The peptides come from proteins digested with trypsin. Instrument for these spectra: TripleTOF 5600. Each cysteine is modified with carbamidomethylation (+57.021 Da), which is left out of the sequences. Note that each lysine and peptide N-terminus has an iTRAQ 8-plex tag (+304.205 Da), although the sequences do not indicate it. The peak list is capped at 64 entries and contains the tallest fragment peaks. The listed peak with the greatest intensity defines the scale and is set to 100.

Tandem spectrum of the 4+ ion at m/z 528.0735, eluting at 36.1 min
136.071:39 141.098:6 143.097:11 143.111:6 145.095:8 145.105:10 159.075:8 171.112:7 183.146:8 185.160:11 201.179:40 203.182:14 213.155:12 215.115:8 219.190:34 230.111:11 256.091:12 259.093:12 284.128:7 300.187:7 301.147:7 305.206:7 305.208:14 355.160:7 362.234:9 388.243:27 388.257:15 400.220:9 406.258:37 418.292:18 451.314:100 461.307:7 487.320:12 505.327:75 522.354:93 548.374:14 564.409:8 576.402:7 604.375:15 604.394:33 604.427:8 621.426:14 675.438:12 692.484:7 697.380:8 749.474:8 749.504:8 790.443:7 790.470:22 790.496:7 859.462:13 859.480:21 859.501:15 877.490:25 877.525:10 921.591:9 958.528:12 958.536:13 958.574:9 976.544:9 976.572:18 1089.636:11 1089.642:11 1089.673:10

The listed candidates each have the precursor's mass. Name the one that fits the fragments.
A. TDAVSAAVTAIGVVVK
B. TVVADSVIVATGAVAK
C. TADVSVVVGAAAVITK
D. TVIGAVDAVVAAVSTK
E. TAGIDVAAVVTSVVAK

Option B. b and y ions with a match: 2 for A, 12 for B, 4 for C, 4 for D and 4 for E.

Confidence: 0.99
Ions assigned: y1 451.314, y2 522.354, b2 505.327, b1 406.258, b3 604.394, b6 877.490, b5 790.470, b6-H2O 859.480, b7 976.572, y3 621.426, b7-H2O 958.536, b2-H2O 487.320, b4 675.438, b8 1089.642, internal ATG 230.111, y5 749.474, internal TG 159.075, internal ATGA 301.147, a3 576.402, internal VA 171.112